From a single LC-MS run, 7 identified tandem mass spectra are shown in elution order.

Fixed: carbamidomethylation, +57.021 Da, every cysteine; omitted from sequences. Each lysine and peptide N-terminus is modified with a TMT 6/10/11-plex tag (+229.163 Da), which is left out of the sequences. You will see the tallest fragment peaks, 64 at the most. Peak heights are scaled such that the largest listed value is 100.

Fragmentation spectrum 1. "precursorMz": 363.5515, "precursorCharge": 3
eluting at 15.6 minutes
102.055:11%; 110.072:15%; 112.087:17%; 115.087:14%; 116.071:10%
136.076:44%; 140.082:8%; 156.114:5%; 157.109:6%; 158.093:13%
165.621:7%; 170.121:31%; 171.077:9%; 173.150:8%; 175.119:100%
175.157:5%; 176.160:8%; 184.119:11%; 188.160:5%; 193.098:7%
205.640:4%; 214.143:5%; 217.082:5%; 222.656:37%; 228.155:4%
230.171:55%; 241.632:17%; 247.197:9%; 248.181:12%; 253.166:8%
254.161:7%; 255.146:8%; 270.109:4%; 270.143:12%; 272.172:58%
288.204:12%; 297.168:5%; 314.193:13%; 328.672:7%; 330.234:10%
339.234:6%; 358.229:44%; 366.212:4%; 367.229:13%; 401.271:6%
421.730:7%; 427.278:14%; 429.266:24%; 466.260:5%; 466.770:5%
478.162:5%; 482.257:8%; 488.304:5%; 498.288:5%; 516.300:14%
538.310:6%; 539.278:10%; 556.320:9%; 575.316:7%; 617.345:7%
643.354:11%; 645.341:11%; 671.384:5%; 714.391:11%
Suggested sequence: QASELRR (99%)
Molecular formula: C42[13C]4H82N15[15N]O14 | Theoretical neutral mass: 1087.6301 Da | Mass error: +2.4 ppm | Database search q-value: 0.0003
Peak annotations:
102.055:11% = Imm-E; 110.072:15% = ?; 112.087:17% = Imm-R-NH3; 115.087:14% = ?; 116.071:10% = ?
136.076:44% = ?; 140.082:8% = ?; 156.114:5% = ?; 157.109:6% = y1-H2O; 158.093:13% = y1-NH3
165.621:7% = ?; 170.121:31% = ?; 171.077:9% = ?; 173.150:8% = ?; 175.119:100% = y1
175.157:5% = ?; 176.160:8% = ?; 184.119:11% = ?; 188.160:5% = ?; 193.098:7% = ?
205.640:4% = ?; 214.143:5% = y3-NH3²⁺; 217.082:5% = ?; 222.656:37% = y3²⁺; 228.155:4% = ?
230.171:55% = tag ion; 241.632:17% = ?; 247.197:9% = ?; 248.181:12% = ?; 253.166:8% = ?
254.161:7% = ?; 255.146:8% = ?; 270.109:4% = ?; 270.143:12% = ?; 272.172:58% = ?
288.204:12% = ?; 297.168:5% = ?; 314.193:13% = y2-NH3; 328.672:7% = ?; 330.234:10% = a1
339.234:6% = ?; 358.229:44% = b1; 366.212:4% = y6²⁺; 367.229:13% = ?; 401.271:6% = a2
421.730:7% = ?; 427.278:14% = y3-NH3; 429.266:24% = b2; 466.260:5% = ?; 466.770:5% = ?
478.162:5% = ?; 482.257:8% = ?; 488.304:5% = a3; 498.288:5% = b3-H2O; 516.300:14% = b3
538.310:6% = ?; 539.278:10% = ?; 556.320:9% = y4-NH3; 575.316:7% = ?; 617.345:7% = a4
643.354:11% = y5-NH3; 645.341:11% = b4; 671.384:5% = ?; 714.391:11% = y6-NH3

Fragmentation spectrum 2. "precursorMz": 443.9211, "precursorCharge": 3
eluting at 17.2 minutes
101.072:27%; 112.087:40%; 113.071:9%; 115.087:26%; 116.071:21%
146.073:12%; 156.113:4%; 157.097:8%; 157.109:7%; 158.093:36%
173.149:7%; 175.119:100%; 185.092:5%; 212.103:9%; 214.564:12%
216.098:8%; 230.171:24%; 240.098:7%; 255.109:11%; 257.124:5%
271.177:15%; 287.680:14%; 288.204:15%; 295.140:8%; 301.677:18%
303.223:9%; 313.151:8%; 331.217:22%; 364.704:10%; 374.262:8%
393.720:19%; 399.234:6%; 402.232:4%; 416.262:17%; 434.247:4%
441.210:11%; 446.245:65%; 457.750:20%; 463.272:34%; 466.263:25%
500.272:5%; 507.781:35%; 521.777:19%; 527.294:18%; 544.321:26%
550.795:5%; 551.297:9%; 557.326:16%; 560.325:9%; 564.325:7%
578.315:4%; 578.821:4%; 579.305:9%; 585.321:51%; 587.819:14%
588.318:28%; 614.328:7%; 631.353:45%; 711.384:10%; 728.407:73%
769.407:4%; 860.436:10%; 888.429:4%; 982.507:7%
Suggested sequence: TDRPSQQLR (99%)
Molecular formula: C52[13C]4H97N18[15N]O18 | Theoretical neutral mass: 1328.7364 Da | Mass error: +3.8 ppm | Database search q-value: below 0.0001
Peak annotations:
101.072:27% = Imm-Q; 112.087:40% = Imm-R-NH3; 113.071:9% = ?; 115.087:26% = ?; 116.071:21% = ?
146.073:12% = ?; 156.113:4% = ?; 157.097:8% = int. PS-CO; 157.109:7% = y1-H2O; 158.093:36% = y1-NH3
173.149:7% = ?; 175.119:100% = y1; 185.092:5% = int. PS; 212.103:9% = ?; 214.564:12% = ?
216.098:8% = int. SQ; 230.171:24% = tag ion; 240.098:7% = ?; 255.109:11% = ?; 257.124:5% = int. QQ
271.177:15% = y2-NH3; 287.680:14% = ?; 288.204:15% = y2; 295.140:8% = int. PSQ-H2O; 301.677:18% = b3²⁺
303.223:9% = a1; 313.151:8% = int. PSQ; 331.217:22% = b1; 364.704:10% = y6²⁺; 374.262:8% = ?
393.720:19% = b5²⁺; 399.234:6% = y3-NH3; 402.232:4% = ?; 416.262:17% = y3; 434.247:4% = y7-NH3²⁺
441.210:11% = int. PSQQ; 446.245:65% = b2; 457.750:20% = b6²⁺; 463.272:34% = ?; 466.263:25% = ?
500.272:5% = y8²⁺; 507.781:35% = ?; 521.777:19% = b7²⁺; 527.294:18% = y4-NH3; 544.321:26% = y4
550.795:5% = ?; 551.297:9% = ?; 557.326:16% = ?; 560.325:9% = ?; 564.325:7% = ?
578.315:4% = b8²⁺; 578.821:4% = b8²⁺+i; 579.305:9% = ?; 585.321:51% = b3-NH3; 587.819:14% = ?
588.318:28% = ?; 614.328:7% = y5-NH3; 631.353:45% = y5; 711.384:10% = y6-NH3; 728.407:73% = y6
769.407:4% = b5-NH3; 860.436:10% = ?; 888.429:4% = ?; 982.507:7% = y8-NH3

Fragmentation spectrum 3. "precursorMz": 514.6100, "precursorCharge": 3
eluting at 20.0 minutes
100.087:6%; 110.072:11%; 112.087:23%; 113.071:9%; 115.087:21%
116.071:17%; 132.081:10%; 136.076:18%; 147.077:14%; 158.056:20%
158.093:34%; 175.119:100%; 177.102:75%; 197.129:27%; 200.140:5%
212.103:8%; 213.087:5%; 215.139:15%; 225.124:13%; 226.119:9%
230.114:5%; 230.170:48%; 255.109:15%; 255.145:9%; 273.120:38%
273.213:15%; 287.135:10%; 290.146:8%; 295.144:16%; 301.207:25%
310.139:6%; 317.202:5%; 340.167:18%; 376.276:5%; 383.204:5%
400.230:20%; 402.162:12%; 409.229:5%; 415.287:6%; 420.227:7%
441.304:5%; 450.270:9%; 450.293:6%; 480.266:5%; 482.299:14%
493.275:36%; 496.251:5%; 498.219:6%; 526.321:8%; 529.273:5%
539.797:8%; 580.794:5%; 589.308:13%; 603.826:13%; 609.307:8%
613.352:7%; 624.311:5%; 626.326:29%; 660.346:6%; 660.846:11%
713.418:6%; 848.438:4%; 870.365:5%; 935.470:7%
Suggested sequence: APQSM[Oxidation]RPEAGPR (99%)
Molecular formula: C61[13C]4H109N20[15N]O20S | Theoretical neutral mass: 1540.7983 Da | Mass error: +6.4 ppm | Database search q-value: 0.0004
Peak annotations:
100.087:6% = ?; 110.072:11% = ?; 112.087:23% = Imm-R-NH3; 113.071:9% = ?; 115.087:21% = ?
116.071:17% = ?; 132.081:10% = ?; 136.076:18% = ?; 147.077:14% = ?; 158.056:20% = ?
158.093:34% = y1-NH3; 175.119:100% = y1; 177.102:75% = ?; 197.129:27% = ?; 200.140:5% = ?
212.103:8% = ?; 213.087:5% = ?; 215.139:15% = ?; 225.124:13% = ?; 226.119:9% = int. AGP
230.114:5% = ?; 230.170:48% = tag ion; 255.109:15% = ?; 255.145:9% = y2-NH3; 273.120:38% = ?
273.213:15% = a1; 287.135:10% = ?; 290.146:8% = ?; 295.144:16% = ?; 301.207:25% = b1
310.139:6% = ?; 317.202:5% = ?; 340.167:18% = ?; 376.276:5% = ?; 383.204:5% = y4-NH3
400.230:20% = y4; 402.162:12% = ?; 409.229:5% = ?; 415.287:6% = ?; 420.227:7% = ?
441.304:5% = ?; 450.270:9% = ?; 450.293:6% = ?; 480.266:5% = ?; 482.299:14% = ?
493.275:36% = prec-CH4SO³⁺; 496.251:5% = ?; 498.219:6% = ?; 526.321:8% = b3; 529.273:5% = y5
539.797:8% = ?; 580.794:5% = ?; 589.308:13% = ?; 603.826:13% = ?; 609.307:8% = ?
613.352:7% = b4; 624.311:5% = ?; 626.326:29% = y6; 660.346:6% = ?; 660.846:11% = ?
713.418:6% = ?; 848.438:4% = ?; 870.365:5% = ?; 935.470:7% = ?

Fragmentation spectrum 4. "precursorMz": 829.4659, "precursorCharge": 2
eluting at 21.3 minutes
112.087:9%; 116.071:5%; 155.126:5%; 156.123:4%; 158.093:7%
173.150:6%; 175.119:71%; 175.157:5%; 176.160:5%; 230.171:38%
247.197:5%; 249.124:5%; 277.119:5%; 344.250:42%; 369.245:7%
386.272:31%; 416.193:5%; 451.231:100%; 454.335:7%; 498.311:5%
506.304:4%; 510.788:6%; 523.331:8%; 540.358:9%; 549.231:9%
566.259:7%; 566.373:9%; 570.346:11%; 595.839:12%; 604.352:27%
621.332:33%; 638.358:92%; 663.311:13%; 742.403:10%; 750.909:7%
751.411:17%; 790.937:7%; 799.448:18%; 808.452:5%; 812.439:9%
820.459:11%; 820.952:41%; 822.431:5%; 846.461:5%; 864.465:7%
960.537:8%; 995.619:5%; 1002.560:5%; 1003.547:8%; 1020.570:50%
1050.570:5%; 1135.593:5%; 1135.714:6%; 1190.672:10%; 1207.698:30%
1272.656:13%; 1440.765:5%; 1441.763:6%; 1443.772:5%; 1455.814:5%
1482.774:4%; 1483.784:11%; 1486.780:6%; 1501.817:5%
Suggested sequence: RHDKPDFER (99%)
Molecular formula: C67[13C]8H118N20[15N]2O20 | Theoretical neutral mass: 1656.9102 Da | Mass error: +4.3 ppm | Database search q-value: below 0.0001
Peak annotations:
112.087:9% = Imm-R-NH3; 116.071:5% = ?; 155.126:5% = ?; 156.123:4% = ?; 158.093:7% = y1-NH3
173.150:6% = ?; 175.119:71% = y1; 175.157:5% = ?; 176.160:5% = ?; 230.171:38% = tag ion
247.197:5% = ?; 249.124:5% = int. FE-CO; 277.119:5% = int. FE; 344.250:42% = ?; 369.245:7% = ?
386.272:31% = b1; 416.193:5% = ?; 451.231:100% = y3; 454.335:7% = ?; 498.311:5% = b4²⁺
506.304:4% = b2-NH3; 510.788:6% = y6²⁺; 523.331:8% = b2; 540.358:9% = ?; 549.231:9% = y4-NH3
566.259:7% = y4; 566.373:9% = ?; 570.346:11% = int. DKP; 595.839:12% = b6-NH3²⁺; 604.352:27% = b6²⁺
621.332:33% = b3-NH3; 638.358:92% = b3; 663.311:13% = y5; 742.403:10% = b8²⁺; 750.909:7% = ?
751.411:17% = ?; 790.937:7% = ?; 799.448:18% = ?; 808.452:5% = ?; 812.439:9% = ?
820.459:11% = prec-H2O²⁺; 820.952:41% = prec-NH3²⁺; 822.431:5% = ?; 846.461:5% = ?; 864.465:7% = ?
960.537:8% = ?; 995.619:5% = b4; 1002.560:5% = y6-H2O; 1003.547:8% = y6-NH3; 1020.570:50% = y6
1050.570:5% = ?; 1135.593:5% = y7; 1135.714:6% = ?; 1190.672:10% = b6-NH3; 1207.698:30% = b6
1272.656:13% = y8; 1440.765:5% = ?; 1441.763:6% = ?; 1443.772:5% = ?; 1455.814:5% = ?
1482.774:4% = ?; 1483.784:11% = ?; 1486.780:6% = ?; 1501.817:5% = ?

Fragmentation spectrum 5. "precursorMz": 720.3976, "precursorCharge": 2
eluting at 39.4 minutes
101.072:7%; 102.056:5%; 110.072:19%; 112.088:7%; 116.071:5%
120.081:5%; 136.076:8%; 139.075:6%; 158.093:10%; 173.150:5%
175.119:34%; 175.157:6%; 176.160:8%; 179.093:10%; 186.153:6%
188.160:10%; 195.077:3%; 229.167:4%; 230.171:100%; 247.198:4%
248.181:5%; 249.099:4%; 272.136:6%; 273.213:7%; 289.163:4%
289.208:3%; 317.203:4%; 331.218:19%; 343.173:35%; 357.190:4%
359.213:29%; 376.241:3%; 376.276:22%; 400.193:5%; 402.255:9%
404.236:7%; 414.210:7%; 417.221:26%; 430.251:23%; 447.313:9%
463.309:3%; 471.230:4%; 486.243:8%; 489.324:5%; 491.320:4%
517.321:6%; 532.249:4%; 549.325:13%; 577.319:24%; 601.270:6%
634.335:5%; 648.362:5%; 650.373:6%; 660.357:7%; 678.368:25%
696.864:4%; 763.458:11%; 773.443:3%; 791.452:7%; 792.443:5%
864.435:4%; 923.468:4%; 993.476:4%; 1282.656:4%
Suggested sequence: SSLMSEEAK (90%)
Molecular formula: C55[13C]8H108N12[15N]2O21S | Theoretical neutral mass: 1438.7743 Da | Mass error: +4.4 ppm | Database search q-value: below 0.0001
Peak annotations:
101.072:7% = ?; 102.056:5% = Imm-E; 110.072:19% = ?; 112.088:7% = ?; 116.071:5% = ?
120.081:5% = ?; 136.076:8% = ?; 139.075:6% = ?; 158.093:10% = ?; 173.150:5% = ?
175.119:34% = ?; 175.157:6% = ?; 176.160:8% = ?; 179.093:10% = ?; 186.153:6% = ?
188.160:10% = ?; 195.077:3% = ?; 229.167:4% = ?; 230.171:100% = tag ion; 247.198:4% = ?
248.181:5% = ?; 249.099:4% = ?; 272.136:6% = ?; 273.213:7% = ?; 289.163:4% = ?
289.208:3% = a1; 317.203:4% = b1; 331.218:19% = ?; 343.173:35% = ?; 357.190:4% = ?
359.213:29% = ?; 376.241:3% = a2; 376.276:22% = y1; 400.193:5% = ?; 402.255:9% = ?
404.236:7% = b2; 414.210:7% = ?; 417.221:26% = ?; 430.251:23% = ?; 447.313:9% = y2
463.309:3% = ?; 471.230:4% = ?; 486.243:8% = ?; 489.324:5% = a3; 491.320:4% = ?
517.321:6% = b3; 532.249:4% = ?; 549.325:13% = ?; 577.319:24% = ?; 601.270:6% = ?
634.335:5% = ?; 648.362:5% = b4; 650.373:6% = ?; 660.357:7% = ?; 678.368:25% = ?
696.864:4% = ?; 763.458:11% = ?; 773.443:3% = ?; 791.452:7% = ?; 792.443:5% = y5
864.435:4% = b6; 923.468:4% = y6; 993.476:4% = b7; 1282.656:4% = ?

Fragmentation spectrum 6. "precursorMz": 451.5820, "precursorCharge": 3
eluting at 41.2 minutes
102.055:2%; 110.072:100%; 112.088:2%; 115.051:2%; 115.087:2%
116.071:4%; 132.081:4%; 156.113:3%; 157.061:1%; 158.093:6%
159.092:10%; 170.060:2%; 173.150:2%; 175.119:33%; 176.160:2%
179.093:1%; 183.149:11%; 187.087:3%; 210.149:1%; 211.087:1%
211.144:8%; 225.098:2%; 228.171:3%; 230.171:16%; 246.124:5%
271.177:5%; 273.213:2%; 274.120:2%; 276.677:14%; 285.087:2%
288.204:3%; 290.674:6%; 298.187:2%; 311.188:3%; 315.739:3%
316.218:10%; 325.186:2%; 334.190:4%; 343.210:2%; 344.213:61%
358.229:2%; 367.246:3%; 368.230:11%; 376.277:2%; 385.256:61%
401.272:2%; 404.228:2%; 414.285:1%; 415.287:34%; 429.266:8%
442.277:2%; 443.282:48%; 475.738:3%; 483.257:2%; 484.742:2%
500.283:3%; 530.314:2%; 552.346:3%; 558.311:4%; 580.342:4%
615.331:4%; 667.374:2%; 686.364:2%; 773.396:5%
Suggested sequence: NVHSWDPLR (99%)
Molecular formula: C58[13C]4H94N17[15N]O16 | Theoretical neutral mass: 1351.7200 Da | Mass error: +3.1 ppm | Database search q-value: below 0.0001
Peak annotations:
102.055:2% = ?; 110.072:100% = Imm-H; 112.088:2% = Imm-R-NH3; 115.051:2% = ?; 115.087:2% = ?
116.071:4% = ?; 132.081:4% = ?; 156.113:3% = ?; 157.061:1% = ?; 158.093:6% = y1-NH3
159.092:10% = Imm-W; 170.060:2% = ?; 173.150:2% = ?; 175.119:33% = y1; 176.160:2% = ?
179.093:1% = ?; 183.149:11% = int. PL-CO; 187.087:3% = ?; 210.149:1% = ?; 211.087:1% = ?
211.144:8% = int. PL; 225.098:2% = int. HS; 228.171:3% = ?; 230.171:16% = tag ion; 246.124:5% = int. SW-CO
271.177:5% = y2-NH3; 273.213:2% = ?; 274.120:2% = int. SW; 276.677:14% = ?; 285.087:2% = ?
288.204:3% = y2; 290.674:6% = b3²⁺; 298.187:2% = ?; 311.188:3% = ?; 315.739:3% = ?
316.218:10% = a1; 325.186:2% = b4-H2O²⁺; 334.190:4% = b4²⁺; 343.210:2% = ?; 344.213:61% = b1
358.229:2% = ?; 367.246:3% = y3-H2O; 368.230:11% = y3-NH3; 376.277:2% = ?; 385.256:61% = y3
401.272:2% = ?; 404.228:2% = ?; 414.285:1% = ?; 415.287:34% = a2; 429.266:8% = ?
442.277:2% = ?; 443.282:48% = b2; 475.738:3% = b6-H2O²⁺; 483.257:2% = y4-NH3; 484.742:2% = b6²⁺
500.283:3% = y4; 530.314:2% = ?; 552.346:3% = a3; 558.311:4% = ?; 580.342:4% = b3
615.331:4% = ?; 667.374:2% = b4; 686.364:2% = y5; 773.396:5% = y6

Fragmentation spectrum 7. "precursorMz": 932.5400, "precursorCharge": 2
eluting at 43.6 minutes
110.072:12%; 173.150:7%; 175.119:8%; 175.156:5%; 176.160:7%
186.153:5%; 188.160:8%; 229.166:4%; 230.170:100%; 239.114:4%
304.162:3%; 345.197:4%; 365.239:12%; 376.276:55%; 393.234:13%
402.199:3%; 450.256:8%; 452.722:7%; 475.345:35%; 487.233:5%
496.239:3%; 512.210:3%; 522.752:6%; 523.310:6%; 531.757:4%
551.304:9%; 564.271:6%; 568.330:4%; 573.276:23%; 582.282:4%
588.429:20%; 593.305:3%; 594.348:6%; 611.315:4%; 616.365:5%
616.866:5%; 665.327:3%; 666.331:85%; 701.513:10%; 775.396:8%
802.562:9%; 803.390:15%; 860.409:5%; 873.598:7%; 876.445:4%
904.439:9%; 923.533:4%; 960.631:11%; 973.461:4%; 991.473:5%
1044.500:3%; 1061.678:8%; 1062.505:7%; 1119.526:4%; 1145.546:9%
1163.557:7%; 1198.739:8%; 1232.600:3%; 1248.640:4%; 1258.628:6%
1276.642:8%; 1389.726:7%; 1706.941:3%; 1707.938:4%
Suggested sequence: YGTDHTSATLIVK (99%)
Molecular formula: C78[13C]8H140N18[15N]2O25 | Theoretical neutral mass: 1863.0508 Da | Mass error: +7.9 ppm | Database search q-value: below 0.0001
Peak annotations:
110.072:12% = Imm-H; 173.150:7% = ?; 175.119:8% = ?; 175.156:5% = ?; 176.160:7% = ?
186.153:5% = ?; 188.160:8% = ?; 229.166:4% = ?; 230.170:100% = tag ion; 239.114:4% = int. HT
304.162:3% = ?; 345.197:4% = ?; 365.239:12% = a1; 376.276:55% = y1; 393.234:13% = b1
402.199:3% = ?; 450.256:8% = b2; 452.722:7% = b6²⁺; 475.345:35% = y2; 487.233:5% = b7-H2O²⁺
496.239:3% = b7²⁺; 512.210:3% = ?; 522.752:6% = b8-H2O²⁺; 523.310:6% = a3; 531.757:4% = b8²⁺
551.304:9% = b3; 564.271:6% = ?; 568.330:4% = ?; 573.276:23% = b9-H2O²⁺; 582.282:4% = b9²⁺
588.429:20% = y3; 593.305:3% = ?; 594.348:6% = ?; 611.315:4% = ?; 616.365:5% = ?
616.866:5% = ?; 665.327:3% = ?; 666.331:85% = b4; 701.513:10% = y4; 775.396:8% = a5
802.562:9% = y5; 803.390:15% = b5; 860.409:5% = ?; 873.598:7% = y6; 876.445:4% = a6
904.439:9% = b6; 923.533:4% = prec-H2O²⁺; 960.631:11% = y7; 973.461:4% = b7-H2O; 991.473:5% = b7
1044.500:3% = b8-H2O; 1061.678:8% = y8; 1062.505:7% = b8; 1119.526:4% = ?; 1145.546:9% = b9-H2O
1163.557:7% = b9; 1198.739:8% = y9; 1232.600:3% = ?; 1248.640:4% = a10; 1258.628:6% = b10-H2O
1276.642:8% = b10; 1389.726:7% = b11; 1706.941:3% = ?; 1707.938:4% = ?

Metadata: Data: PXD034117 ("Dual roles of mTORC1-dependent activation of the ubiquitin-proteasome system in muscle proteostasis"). Sample organism: Mus musculus. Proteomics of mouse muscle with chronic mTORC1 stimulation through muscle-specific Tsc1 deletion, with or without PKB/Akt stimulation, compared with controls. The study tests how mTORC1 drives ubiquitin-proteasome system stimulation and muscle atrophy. Sample details: material: skeletal muscle. Digestion was done with trypsin. Acquisition instrument: Q Exactive HF.